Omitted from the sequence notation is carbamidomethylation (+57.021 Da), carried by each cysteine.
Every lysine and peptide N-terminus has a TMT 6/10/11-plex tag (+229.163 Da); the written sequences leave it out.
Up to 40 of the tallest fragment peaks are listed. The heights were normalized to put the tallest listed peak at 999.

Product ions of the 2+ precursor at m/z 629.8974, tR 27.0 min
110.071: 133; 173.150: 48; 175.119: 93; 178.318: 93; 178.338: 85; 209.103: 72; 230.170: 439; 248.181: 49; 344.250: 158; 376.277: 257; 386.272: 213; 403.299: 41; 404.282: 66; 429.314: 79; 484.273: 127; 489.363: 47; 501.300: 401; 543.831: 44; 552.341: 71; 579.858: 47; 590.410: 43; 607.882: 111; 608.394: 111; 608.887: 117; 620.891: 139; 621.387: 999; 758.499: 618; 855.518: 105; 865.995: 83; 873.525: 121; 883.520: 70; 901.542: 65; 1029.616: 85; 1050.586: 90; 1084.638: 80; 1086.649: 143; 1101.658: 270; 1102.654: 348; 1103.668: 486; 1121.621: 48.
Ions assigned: 376.277 = y1+ +K | 489.363 = y2+ +L | 590.410 = y3+ +T | 758.499 = y5+ +PA | 873.525 = y6+ +D | 386.272 = b1+ +R | 501.300 = b2+ +D | 883.520 = b6+ | 855.518 = y6-H2O+ | 484.273 = b2-NH3+ | 620.891 = precursor-H2O++ | 621.387 = precursor-NH3++ | 230.170 = intact tag
Rank 1: RDPATLK 99%
PTMs: only the fixed ones; Chemical formula: C50[13C]8H101N13[15N]2O15; Precursor mass error: -0.6 ppm; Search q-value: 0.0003; Protein: Inositol monophosphatase 2 (IMPA2, O14732); Position in protein: 178-184; Species: Homo sapiens; Observed mass: 1257.780 Da

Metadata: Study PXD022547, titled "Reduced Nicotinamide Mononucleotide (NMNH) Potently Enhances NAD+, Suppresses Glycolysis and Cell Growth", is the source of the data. organism=Homo sapiens. Protein cleavage by trypsin. Fragmentation by HCD; spectra measured on Orbitrap Fusion Lumos.